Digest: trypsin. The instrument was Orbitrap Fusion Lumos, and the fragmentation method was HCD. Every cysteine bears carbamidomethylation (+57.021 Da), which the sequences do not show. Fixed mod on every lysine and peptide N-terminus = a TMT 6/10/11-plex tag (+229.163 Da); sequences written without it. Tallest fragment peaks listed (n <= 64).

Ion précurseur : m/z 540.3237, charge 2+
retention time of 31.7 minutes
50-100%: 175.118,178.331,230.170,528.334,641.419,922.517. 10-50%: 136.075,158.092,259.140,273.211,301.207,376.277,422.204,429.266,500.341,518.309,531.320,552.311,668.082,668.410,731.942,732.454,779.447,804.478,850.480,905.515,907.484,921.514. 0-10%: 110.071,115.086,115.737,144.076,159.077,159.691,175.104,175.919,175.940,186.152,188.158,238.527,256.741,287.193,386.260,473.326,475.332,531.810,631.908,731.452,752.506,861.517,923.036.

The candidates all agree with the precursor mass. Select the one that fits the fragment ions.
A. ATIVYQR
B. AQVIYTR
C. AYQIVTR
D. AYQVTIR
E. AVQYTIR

Option B. b and y ions with a match: 4 for A, 9 for B, 5 for C, 4 for D and 6 for E.

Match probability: 99%
Fragment annotation: 136.075 imm(Y), 158.092 y1-NH3+, 175.118 y1+, 230.170 whole tag, 259.140 y2-NH3+, 273.211 a1+, 301.207 b1+, 422.204 y3-NH3+, 429.266 b2+, 500.341 a3+, 528.334 b3+, 531.320 parent-H2O++, 531.810 parent-NH3++, 552.311 y4+, 641.419 b4+, 779.447 y6+, 804.478 b5+, 905.515 b6+